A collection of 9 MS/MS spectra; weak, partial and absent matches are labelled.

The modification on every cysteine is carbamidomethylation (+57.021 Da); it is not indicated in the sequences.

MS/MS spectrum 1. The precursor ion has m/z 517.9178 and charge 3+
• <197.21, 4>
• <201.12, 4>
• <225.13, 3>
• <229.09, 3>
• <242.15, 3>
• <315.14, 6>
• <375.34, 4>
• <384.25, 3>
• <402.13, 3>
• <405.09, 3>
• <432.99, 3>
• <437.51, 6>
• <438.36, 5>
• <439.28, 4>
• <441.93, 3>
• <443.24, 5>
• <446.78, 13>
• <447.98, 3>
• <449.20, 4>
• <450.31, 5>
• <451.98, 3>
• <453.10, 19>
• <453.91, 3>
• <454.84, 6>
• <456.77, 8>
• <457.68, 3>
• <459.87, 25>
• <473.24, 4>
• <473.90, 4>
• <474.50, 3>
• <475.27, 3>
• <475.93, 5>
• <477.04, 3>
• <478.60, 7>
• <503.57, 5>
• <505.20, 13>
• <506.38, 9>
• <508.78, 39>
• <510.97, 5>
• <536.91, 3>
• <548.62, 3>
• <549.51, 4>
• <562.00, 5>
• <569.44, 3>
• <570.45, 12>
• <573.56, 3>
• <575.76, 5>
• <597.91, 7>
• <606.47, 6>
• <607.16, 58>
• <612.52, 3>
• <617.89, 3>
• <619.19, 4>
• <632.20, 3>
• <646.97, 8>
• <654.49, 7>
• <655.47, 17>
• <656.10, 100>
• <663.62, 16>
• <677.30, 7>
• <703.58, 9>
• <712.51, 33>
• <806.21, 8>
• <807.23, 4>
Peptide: KLPTS[Phospho]EEERSPAK
Conf.: low
Other possibilities: KLPT[Phospho]SEEERSPAK (very low)
Ions assigned (best match):
| m/z | ion |
|---|---|
| 315.14 | y3 |
| 656.10 | y11^2 |
| 712.51 | y12^2 |
| 242.15 | b2 |
| 646.97 | y11-H2O^2 |
| 663.62 | y12-H3PO4^2 |
| 570.45 | b10-H3PO4^2 |
| 654.49 | b12-H3PO4^2 |
| 607.16 | y10^2 or b5 |
| 703.58 | b12^2 or y12-H2O^2 |

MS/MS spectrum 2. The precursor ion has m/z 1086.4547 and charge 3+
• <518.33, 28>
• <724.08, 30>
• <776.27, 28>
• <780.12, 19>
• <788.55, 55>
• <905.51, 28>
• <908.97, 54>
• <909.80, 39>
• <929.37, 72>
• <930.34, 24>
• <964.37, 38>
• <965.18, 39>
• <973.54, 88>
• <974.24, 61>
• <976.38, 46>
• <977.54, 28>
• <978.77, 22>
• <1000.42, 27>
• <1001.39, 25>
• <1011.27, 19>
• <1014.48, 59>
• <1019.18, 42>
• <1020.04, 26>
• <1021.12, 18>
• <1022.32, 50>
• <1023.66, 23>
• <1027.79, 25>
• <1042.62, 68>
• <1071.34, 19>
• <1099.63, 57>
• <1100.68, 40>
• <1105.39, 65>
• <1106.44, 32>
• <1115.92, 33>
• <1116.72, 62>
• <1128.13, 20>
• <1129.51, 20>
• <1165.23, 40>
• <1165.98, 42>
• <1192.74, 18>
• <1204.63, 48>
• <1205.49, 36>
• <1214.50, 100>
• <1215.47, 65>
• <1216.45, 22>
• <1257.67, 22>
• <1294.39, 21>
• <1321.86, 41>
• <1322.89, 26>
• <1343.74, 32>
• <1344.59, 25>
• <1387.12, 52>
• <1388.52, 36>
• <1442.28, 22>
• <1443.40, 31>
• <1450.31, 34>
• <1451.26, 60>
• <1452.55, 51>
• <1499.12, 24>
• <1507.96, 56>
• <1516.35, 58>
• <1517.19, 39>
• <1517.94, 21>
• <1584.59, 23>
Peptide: KEEGEQEVAVDEGS[Phospho]DENKVEAEEEGAENK
Conf.: very high
Ions assigned:
| m/z | ion |
|---|---|
| 518.33 | y5 |
| 776.27 | y7 |
| 905.51 | y8 |
| 976.38 | y9 |
| 1105.39 | y10 |
| 1204.63 | y11 |
| 788.55 | y14^2 |
| 1022.32 | y18^2 |
| 1129.51 | y20^2 |
| 1165.23 | y21^2 |
| 1000.42 | b9 |
| 1099.63 | b10 |
| 1499.12 | b27^2 |
| 908.97 | y17-H3PO4^2 |
| 973.54 | y18-H3PO4^2 |
| 1584.59 | b15-H3PO4 |
| 1128.13 | b21-H3PO4^2 |
| 1192.74 | b22-H3PO4^2 |
| 1450.31 | b27-H3PO4^2 |
| 929.37 | b8 or y16^2 |
| 1027.79 | b18^2 or b19-H3PO4^2 |
| 1071.34 | y19-NH3^2 or y19-H2O^2 |
| 1214.50 | b11 or y22^2 |
| 977.54 | y9+i |
| 1100.68 | b10+i |
| 1106.44 | y10+i |
| 1205.49 | y11+i |

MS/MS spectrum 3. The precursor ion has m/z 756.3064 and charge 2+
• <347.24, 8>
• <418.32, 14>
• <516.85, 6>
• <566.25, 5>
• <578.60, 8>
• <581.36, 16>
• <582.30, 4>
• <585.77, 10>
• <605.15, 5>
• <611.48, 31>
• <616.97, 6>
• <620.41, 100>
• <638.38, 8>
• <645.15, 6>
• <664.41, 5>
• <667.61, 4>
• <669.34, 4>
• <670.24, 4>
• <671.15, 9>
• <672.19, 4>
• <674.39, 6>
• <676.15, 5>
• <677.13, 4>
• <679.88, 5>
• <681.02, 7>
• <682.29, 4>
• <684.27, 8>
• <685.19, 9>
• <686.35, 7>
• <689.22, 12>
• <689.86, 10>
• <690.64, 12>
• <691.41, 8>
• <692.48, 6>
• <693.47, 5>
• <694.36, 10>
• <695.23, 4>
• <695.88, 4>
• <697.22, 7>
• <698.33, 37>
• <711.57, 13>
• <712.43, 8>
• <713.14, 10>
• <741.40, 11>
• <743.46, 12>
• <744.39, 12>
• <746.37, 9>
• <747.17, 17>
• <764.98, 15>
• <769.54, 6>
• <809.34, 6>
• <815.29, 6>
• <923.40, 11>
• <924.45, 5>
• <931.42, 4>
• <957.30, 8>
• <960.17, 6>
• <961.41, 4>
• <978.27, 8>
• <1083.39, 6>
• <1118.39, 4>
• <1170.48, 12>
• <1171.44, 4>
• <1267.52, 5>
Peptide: SSS[Phospho]SCNDLYATVK
Conf.: moderate
Other possibilities: S[Phospho]SSSCNDLYATVK (very low); SSSS[Phospho]CNDLYATVK (very low); SS[Phospho]SSCNDLYATVK (very low)
Ions assigned (best match):
| m/z | ion |
|---|---|
| 347.24 | y3 |
| 418.32 | y4 |
| 581.36 | y5 |
| 694.36 | y6 |
| 809.34 | y7 |
| 923.40 | y8 |
| 1170.48 | y10 |
| 585.77 | y10^2 |
| 669.34 | y11^2 |
| 620.41 | y11-H3PO4^2 |
| 605.15 | b6-H3PO4 |
| 685.19 | b6-H2O |
| 1267.52 | b12-H3PO4 |
| 747.17 | p-H2O^2 |
| 582.30 | y5+i |
| 695.23 | y6+i |
| 924.45 | y8+i |
| 1171.44 | y10+i |

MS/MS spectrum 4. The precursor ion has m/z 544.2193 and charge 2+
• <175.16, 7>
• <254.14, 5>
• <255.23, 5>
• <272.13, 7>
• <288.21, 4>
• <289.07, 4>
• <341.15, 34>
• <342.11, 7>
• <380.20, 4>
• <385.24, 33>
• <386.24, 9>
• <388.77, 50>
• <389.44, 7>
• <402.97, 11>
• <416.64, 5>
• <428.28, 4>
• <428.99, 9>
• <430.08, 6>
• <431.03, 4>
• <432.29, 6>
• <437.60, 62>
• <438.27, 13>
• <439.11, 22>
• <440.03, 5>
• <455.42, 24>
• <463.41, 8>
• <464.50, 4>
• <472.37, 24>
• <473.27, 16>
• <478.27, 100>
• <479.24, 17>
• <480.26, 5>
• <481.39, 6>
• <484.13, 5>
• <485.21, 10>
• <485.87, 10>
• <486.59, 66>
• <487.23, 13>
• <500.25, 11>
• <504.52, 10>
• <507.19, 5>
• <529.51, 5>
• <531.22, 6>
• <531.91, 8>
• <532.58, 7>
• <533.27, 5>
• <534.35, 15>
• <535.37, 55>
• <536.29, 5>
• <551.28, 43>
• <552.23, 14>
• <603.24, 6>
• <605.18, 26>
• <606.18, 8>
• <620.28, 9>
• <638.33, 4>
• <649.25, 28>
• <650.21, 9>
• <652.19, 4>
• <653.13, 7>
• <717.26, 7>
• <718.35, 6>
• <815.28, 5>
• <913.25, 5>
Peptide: DRS[Phospho]PS[Phospho]PLR
Conf.: very high
Ions assigned:
| m/z | ion |
|---|---|
| 175.16 | y1 |
| 288.21 | y2 |
| 385.24 | y3 |
| 649.25 | y5 |
| 486.59 | y7^2 |
| 272.13 | b2 |
| 439.11 | b3 |
| 913.25 | b7 |
| 551.28 | y5-H3PO4 |
| 437.60 | y7-H3PO4^2 |
| 254.14 | b2-H2O |
| 255.23 | b2-NH3 |
| 341.15 | b3-H3PO4 |
| 438.27 | b4-H3PO4 |
| 605.18 | b5-H3PO4 |
| 815.28 | b7-H3PO4 |
| 535.37 | p-H2O^2 |
| 386.24 | y3+i |
| 440.03 | b3+i |
| 606.18 | b5-H3PO4+i |
| 650.21 | y5+i |

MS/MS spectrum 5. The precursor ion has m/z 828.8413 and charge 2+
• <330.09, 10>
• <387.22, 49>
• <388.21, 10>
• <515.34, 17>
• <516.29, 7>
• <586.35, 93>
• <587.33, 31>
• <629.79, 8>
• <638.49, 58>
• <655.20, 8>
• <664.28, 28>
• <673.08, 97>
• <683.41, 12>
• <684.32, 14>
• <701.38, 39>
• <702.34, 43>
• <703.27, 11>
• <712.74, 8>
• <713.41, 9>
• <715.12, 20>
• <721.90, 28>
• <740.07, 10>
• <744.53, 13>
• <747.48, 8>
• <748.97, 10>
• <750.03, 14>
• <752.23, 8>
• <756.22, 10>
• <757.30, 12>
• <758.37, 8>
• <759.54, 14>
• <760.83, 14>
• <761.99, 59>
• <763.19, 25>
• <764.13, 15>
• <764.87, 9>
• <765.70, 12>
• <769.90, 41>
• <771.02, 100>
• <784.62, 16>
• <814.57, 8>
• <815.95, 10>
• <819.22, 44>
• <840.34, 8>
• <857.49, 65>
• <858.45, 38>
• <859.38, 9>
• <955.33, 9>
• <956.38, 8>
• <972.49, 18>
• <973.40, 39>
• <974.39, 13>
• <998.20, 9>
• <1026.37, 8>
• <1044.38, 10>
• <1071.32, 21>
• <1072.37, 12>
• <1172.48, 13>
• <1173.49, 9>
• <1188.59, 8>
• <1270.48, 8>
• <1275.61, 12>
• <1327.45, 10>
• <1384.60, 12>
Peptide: VDS[Phospho]SSEDGVDAKPDR
Conf.: high
Ions assigned:
| m/z | ion |
|---|---|
| 387.22 | y3 |
| 515.34 | y4 |
| 586.35 | y5 |
| 701.38 | y6 |
| 857.49 | y8 |
| 972.49 | y9 |
| 1188.59 | y11 |
| 1275.61 | y12 |
| 638.49 | y12^2 |
| 721.90 | y13^2 |
| 956.38 | b9 |
| 1071.32 | b10 |
| 1270.48 | b12 |
| 683.41 | y6-H2O |
| 673.08 | y13-H3PO4^2 |
| 712.74 | y13-H2O^2 |
| 702.34 | b7-H3PO4 |
| 973.40 | b10-H3PO4 |
| 1044.38 | b11-H3PO4 |
| 1172.48 | b12-H3PO4 |
| 1384.60 | b14-H3PO4 |
| 684.32 | y6-NH3 or b13^2 |
| 388.21 | y3+i |
| 516.29 | y4+i |
| 587.33 | y5+i |
| 703.27 | b7-H3PO4+i |
| 858.45 | y8+i |
| 974.39 | b10-H3PO4+i |
| 1072.37 | b10+i |
| 1173.49 | b12-H3PO4+i |

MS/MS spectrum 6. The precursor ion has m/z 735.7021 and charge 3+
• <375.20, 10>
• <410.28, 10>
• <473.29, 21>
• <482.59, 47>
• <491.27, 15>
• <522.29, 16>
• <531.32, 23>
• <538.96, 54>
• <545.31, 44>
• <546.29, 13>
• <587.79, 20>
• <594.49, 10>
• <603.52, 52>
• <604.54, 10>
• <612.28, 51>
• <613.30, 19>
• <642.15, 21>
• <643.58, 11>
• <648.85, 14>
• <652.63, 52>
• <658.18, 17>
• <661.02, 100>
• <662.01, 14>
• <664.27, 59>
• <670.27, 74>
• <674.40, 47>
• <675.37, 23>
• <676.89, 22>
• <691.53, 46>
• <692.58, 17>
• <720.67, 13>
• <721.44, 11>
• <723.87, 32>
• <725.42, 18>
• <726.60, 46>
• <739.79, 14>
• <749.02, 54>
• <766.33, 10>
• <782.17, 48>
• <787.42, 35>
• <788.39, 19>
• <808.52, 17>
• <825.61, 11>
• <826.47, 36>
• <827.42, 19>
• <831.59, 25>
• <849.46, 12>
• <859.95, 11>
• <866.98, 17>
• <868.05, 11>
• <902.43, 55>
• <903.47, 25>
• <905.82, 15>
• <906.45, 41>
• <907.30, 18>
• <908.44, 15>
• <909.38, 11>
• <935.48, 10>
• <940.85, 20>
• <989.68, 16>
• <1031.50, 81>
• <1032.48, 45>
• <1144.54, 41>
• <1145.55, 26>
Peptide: RAS[Phospho]LSDLTHLEDIEGLTVR
Conf.: moderate
Other possibilities: RASLS[Phospho]DLTHLEDIEGLTVR (very low)
Ions assigned (best match):
| m/z | ion |
|---|---|
| 375.20 | y3 |
| 545.31 | y5 |
| 674.40 | y6 |
| 787.42 | y7 |
| 902.43 | y8 |
| 1031.50 | y9 |
| 1144.54 | y10 |
| 849.46 | y15^2 |
| 906.45 | y16^2 |
| 989.68 | y17^2 |
| 531.32 | b9^2 |
| 587.79 | b10^2 |
| 652.63 | b11^2 |
| 766.33 | b13^2 |
| 410.28 | b4-H3PO4 |
| 612.28 | b6-H3PO4 |
| 725.42 | b7-H3PO4 |
| 826.47 | b8-H3PO4 |
| 538.96 | b10-H3PO4^2 |
| 603.52 | b11-H3PO4^2 |
| 661.02 | b12-H3PO4^2 |
| 782.17 | b14-H3PO4^2 |
| 866.98 | b16-H3PO4^2 |
| 546.29 | y5+i |
| 613.30 | b6-H3PO4+i |
| 675.37 | y6+i |
| 788.39 | y7+i |
| 827.42 | b8-H3PO4+i |
| 903.47 | y8+i |
| 1032.48 | y9+i |
| 1145.55 | y10+i |

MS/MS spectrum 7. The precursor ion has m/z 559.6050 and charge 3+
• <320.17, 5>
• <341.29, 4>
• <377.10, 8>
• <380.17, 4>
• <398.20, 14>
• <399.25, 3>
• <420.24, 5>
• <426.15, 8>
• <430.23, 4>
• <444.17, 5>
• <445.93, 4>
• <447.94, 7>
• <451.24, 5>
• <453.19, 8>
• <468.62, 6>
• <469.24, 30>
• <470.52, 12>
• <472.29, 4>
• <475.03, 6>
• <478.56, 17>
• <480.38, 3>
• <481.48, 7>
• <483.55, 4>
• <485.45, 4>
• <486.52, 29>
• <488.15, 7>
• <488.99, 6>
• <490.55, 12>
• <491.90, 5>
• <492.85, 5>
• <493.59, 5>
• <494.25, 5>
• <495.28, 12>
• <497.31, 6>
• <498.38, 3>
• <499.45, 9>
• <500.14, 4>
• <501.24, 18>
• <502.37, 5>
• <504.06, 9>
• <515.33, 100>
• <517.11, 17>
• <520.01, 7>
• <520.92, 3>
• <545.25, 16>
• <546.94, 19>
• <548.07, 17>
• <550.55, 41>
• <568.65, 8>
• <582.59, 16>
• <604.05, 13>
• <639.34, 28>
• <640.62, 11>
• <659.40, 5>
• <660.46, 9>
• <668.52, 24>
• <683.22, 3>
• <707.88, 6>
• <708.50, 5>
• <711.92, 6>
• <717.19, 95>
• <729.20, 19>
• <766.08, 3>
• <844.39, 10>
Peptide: S[Phospho]SSEAKPASLGLAGGHK
Conf.: low
Other possibilities: SS[Phospho]SEAKPASLGLAGGHK (low)
Ions assigned (best match):
| m/z | ion |
|---|---|
| 341.29 | y3 |
| 398.20 | y4 |
| 469.24 | y5 |
| 639.34 | y7 |
| 377.10 | y8^2 |
| 568.65 | y12^2 |
| 604.05 | y13^2 |
| 668.52 | y14^2 |
| 711.92 | y15^2 |
| 640.62 | b13^2 |
| 444.17 | b5-H3PO4 |
| 499.45 | b11-H3PO4^2 |
| 717.19 | b16-H3PO4^2 |
| 504.06 | y16^3 or y11^2 |
| 399.25 | y4+i |

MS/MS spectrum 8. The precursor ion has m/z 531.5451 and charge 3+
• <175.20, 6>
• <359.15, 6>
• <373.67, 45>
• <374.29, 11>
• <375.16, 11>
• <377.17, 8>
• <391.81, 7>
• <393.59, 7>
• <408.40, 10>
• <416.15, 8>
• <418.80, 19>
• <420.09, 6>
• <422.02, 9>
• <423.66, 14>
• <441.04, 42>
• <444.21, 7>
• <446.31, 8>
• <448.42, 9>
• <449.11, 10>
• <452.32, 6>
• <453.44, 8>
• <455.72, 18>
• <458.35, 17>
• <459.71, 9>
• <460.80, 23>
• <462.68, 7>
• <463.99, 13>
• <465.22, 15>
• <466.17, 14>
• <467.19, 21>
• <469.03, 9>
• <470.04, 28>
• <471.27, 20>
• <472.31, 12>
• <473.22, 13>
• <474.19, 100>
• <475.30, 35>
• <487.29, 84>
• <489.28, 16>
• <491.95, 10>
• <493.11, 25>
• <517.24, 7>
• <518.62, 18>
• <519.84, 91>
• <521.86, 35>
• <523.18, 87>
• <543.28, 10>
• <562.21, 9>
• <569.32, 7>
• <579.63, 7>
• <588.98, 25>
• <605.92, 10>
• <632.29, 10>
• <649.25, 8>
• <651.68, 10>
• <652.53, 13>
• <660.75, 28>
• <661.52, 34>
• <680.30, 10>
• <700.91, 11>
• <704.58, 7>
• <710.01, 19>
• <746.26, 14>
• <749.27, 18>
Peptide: SSGSHSHS[Phospho]PSSHYR
Conf.: high
Other possibilities: SSGSHS[Phospho]HSPSSHYR (very low)
Ions assigned (best match):
| m/z | ion |
|---|---|
| 562.21 | y4 |
| 649.25 | y5 |
| 746.26 | y6 |
| 569.32 | y9^2 |
| 543.28 | b6 |
| 680.30 | b7 |
| 704.58 | y13-H3PO4^2 |
| 749.27 | b8-H3PO4 |
| 423.66 | b9-H3PO4^2 |
| 467.19 | b10-H3PO4^2 |
| 579.63 | b12-H3PO4^2 |
| 373.67 | b11^3 or y6^2 |
| 441.04 | b13-H3PO4^3 or y12-H3PO4^3 |
| 632.29 | y11-H3PO4^2 or y5-NH3 |
| 660.75 | b13-H3PO4^2 or y12-H3PO4^2 |
| 700.91 | b13-H2O^2 or y12-H2O^2 |
| 710.01 | y12^2 or b13^2 |

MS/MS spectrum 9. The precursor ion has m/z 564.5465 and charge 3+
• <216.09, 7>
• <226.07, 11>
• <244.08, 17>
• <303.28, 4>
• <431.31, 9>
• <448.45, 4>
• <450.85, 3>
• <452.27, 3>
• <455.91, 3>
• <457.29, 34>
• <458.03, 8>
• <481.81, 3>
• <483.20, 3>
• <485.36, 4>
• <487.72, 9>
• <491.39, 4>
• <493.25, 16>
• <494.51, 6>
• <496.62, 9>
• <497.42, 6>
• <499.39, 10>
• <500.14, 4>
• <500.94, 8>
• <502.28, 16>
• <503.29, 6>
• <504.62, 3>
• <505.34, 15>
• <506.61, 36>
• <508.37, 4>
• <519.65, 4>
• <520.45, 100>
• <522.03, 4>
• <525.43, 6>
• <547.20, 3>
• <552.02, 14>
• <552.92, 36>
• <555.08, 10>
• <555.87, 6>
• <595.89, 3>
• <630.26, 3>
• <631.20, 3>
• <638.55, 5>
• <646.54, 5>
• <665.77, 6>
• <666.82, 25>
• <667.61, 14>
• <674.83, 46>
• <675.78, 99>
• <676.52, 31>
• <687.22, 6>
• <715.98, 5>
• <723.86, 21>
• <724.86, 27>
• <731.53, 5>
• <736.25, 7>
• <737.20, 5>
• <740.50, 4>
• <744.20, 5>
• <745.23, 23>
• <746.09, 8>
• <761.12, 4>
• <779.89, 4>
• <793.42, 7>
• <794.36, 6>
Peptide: PKS[Phospho]PQGFFQS[Phospho]S[Phospho]NK
Conf.: very high
Ions assigned:
| m/z | ion |
|---|---|
| 226.07 | b2 |
| 244.08 | y2-NH3 |
| 552.92 | y9-H3PO4^2 |

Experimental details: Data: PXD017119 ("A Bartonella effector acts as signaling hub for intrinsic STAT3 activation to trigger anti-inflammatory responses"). Organism(s): Mus musculus. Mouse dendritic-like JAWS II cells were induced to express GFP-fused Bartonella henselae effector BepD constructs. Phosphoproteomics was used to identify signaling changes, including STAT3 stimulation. Source instrument: LTQ Orbitrap Elite. Low-resolution MS/MS; allow 0.5 m/z on fragment masses.